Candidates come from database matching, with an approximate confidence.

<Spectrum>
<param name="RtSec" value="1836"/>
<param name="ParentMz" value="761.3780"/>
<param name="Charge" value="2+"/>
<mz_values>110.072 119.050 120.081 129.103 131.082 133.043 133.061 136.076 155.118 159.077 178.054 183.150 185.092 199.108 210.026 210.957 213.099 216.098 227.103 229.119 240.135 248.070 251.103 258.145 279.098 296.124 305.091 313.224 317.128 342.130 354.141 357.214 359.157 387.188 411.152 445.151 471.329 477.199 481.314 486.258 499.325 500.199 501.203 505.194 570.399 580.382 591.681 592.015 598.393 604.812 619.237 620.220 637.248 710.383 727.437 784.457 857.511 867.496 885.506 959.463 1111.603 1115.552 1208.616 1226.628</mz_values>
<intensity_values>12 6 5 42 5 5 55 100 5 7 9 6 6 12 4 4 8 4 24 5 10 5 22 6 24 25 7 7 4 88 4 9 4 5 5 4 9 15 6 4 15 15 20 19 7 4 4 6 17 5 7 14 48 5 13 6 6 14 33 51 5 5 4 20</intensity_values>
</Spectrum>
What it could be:
1) KIASVVEGTPEDYN | 0.99
Modifications: none | Formula: C66H104N16O25 | Theoretical neutral mass: 1520.7359 Da | Share of listed intensity explained: 69% | Bond coverage: 9 of 13 | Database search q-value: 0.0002 | Observed mass: 1520.741 Da
Assignments:
131.082 → AS-28 internal
133.061 → y1
136.076 → immonium Y
159.077 → AS internal
199.108 → TP internal
227.103 → PE internal
229.119 → VE internal
240.135 → ASV-18 internal
258.145 → ASV internal
279.098 → y2-17
296.124 → y2
313.224 → b3
342.130 → PED internal
357.214 → ASVV internal
387.188 → VEGT internal
411.152 → y3
471.329 → a5
481.314 → b5-18
499.325 → b5
505.194 → PEDY internal
570.399 → a6
580.382 → b6-18
598.393 → b6
604.812 → b12-18(2+)
619.237 → y5-18
620.220 → y5-17
637.248 → y5
727.437 → b7
784.457 → b8
857.511 → a9
867.496 → b9-18
885.506 → b9
1111.603 → b11
1208.616 → b12-18
1226.628 → b12

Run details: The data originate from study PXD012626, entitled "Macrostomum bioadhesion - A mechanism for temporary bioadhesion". The sample under study is from Macrostomum lignano. The study identifies the proteins behind temporary adhesion in the flatworm Macrostomum lignano. Adhesive footprints from intact and tail-amputated worms, deglycosylated tail tissue, and lectin PNA pull-downs with blocked-lectin controls were analysed by LC-MS/MS after digestion with different proteases. Conditions of this sample: strain: DV1; material: tail tissue; extract: deglycosylated. The peptides result from digestion with Lys-N. MS2 spectra: HCD, acquired on Q Exactive.